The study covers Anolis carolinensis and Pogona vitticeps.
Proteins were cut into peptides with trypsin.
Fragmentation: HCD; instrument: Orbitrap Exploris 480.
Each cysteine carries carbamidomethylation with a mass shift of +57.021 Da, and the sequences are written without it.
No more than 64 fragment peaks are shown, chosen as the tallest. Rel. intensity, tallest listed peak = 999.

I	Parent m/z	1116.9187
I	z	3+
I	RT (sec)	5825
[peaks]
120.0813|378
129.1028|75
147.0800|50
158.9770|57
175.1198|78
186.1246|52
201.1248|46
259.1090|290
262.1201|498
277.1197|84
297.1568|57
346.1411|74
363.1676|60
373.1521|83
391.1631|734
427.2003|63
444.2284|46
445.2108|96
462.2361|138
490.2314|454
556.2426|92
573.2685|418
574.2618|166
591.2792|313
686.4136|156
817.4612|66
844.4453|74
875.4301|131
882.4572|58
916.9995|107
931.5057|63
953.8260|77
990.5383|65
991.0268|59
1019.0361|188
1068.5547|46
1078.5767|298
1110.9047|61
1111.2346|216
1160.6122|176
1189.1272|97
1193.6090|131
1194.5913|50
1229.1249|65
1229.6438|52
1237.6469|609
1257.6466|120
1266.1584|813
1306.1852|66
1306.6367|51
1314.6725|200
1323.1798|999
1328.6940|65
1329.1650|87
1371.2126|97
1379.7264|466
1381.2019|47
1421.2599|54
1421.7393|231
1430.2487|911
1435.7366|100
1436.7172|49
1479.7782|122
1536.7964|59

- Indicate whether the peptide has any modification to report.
  Yes, report acetylation on the N-terminus.

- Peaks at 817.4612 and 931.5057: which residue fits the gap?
  The residue matching the gap of 114.0445 is asparagine (N), residue mass 114.0429.

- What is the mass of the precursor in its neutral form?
  That works out to 3347.734 Da: (m/z − 1.00728) × 3.

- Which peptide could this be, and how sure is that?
  [+42.0106]-SFNVTLNGPGPWGFRLQGGKDFNMPLTISR - 0.90

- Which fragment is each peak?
  y1+: 175.1198
y7+: 817.4612
y8+: 931.5057
y9+: 1078.5767
y10+: 1193.6090
y13+: 1435.7366
y16++: 916.9995
y17++: 990.5383
y18++: 1019.0361
y20++: 1160.6122
y21++: 1189.1272
y22++: 1237.6469
y23++: 1266.1584
y24++: 1323.1798
y25++: 1379.7264
y26++: 1430.2487
y27++: 1479.7782
y28++: 1536.7964
b2+: 277.1197
b3+: 391.1631
b4+: 490.2314
b5+: 591.2792
b8+: 875.4301
y22-NH3++: 1229.1249
y23-NH3++: 1257.6466
y24-NH3++: 1314.6725
y25-NH3++: 1371.2126
y26-NH3++: 1421.7393
b2-H2O+: 259.1090
b3-H2O+: 373.1521
b5-H2O+: 573.2685
a3+: 363.1676
a4+: 462.2361
precursor-H2O+++: 1110.9047
precursor-NH3+++: 1111.2346
int(GK): 186.1246
int(VT): 201.1248
int(FN): 262.1201
imm(F): 120.0813

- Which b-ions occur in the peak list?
  b2, b3, b4, b5 and b8.

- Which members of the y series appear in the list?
  y1, y7, y8, y9, y10, y13, y16, y17, y18, y20, y21, y22, y23, y24, y25, y26, y27 and y28.